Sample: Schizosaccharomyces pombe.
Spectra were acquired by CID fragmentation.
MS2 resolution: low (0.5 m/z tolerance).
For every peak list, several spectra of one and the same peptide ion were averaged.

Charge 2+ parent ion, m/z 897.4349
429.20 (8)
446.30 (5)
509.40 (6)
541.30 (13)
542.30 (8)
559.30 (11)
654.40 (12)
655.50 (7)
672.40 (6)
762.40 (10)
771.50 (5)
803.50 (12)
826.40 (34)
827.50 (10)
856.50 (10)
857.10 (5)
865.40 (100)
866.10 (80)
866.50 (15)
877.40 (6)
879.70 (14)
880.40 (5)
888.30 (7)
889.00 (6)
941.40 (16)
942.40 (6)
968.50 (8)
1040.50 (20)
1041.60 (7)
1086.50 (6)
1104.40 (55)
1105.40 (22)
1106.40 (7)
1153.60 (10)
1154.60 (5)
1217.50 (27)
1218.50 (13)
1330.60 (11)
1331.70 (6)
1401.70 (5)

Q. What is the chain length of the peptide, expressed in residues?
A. Peptide length = 16 residues.

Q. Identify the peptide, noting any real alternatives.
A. STGFALIYDSTESM[Oxidation]KK (confident)

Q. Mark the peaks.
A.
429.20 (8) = ?
446.30 (5) = b5-H2O
509.40 (6) = y4
541.30 (13) = ?
542.30 (8) = ?
559.30 (11) = b6-H2O
654.40 (12) = ?
655.50 (7) = ?
672.40 (6) = b7-H2O
762.40 (10) = ?
771.50 (5) = ?
803.50 (12) = y14++
826.40 (34) = y7
827.50 (10) = y7 M+1
856.50 (10) = ?
857.10 (5) = ?
865.40 (100) = ?
866.10 (80) = ?
866.50 (15) = ?
877.40 (6) = ?
879.70 (14) = ?
880.40 (5) = ?
888.30 (7) = parent-H2O++
889.00 (6) = ?
941.40 (16) = y8
942.40 (6) = y8 M+1
968.50 (8) = b9
1040.50 (20) = ?
1041.60 (7) = ?
1086.50 (6) = y9-H2O
1104.40 (55) = y9
1105.40 (22) = y9 M+1
1106.40 (7) = ?
1153.60 (10) = ?
1154.60 (5) = ?
1217.50 (27) = y10
1218.50 (13) = y10 M+1
1330.60 (11) = y11
1331.70 (6) = y11 M+1
1401.70 (5) = y12

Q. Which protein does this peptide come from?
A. Small ribosomal subunit protein eS24B (rps2402, O59865), residues 69 to 84.

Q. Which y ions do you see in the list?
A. y4, y7, y8, y9, y10, y11, y12 and y14.

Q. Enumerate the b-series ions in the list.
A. b9.